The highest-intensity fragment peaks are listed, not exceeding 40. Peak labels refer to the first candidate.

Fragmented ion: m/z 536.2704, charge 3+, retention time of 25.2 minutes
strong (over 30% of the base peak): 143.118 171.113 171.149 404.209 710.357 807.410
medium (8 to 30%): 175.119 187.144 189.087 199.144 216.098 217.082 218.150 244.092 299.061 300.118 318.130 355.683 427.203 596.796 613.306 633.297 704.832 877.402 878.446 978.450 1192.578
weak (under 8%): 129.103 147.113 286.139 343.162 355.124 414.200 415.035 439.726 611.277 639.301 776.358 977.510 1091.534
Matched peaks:
- y1+ +K, 147.113
- y2+ +A, 218.150
- y5+ +EYE, 639.301
- y6+ +H, 776.358
- y7+ +T, 877.402
- y8+ +T, 978.450
- y9+ +I, 1091.534
- y10+ +T, 1192.578
- y10++, 596.796
- y12++ +SE, 704.832
- b2+ +VV, 199.144
- y1-H2O+, 129.103
- a2+, 171.149
- SET-H2O internal, 300.118
- SET internal, 318.130
Best hit: VVSETITTHEYEAK
Certainty: confident
Modifications: none
Elemental formula: C70H111N17O26
Calculated monoisotopic mass: 1605.7886 Da
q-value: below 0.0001
From protein: Carbohydrate ABC transporter substrate-binding protein, CUT1 family (Pden_4387, A1BAA7)
Precursor neutral mass: 1605.789 Da

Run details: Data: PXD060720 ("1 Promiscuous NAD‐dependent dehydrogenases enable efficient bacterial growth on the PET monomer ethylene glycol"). This one is from Paracoccus denitrificans SD1. Sample conditions: material: cells. Proteins were digested with trypsin. Fragmentation by HCD; spectra measured on Orbitrap Exploris 480.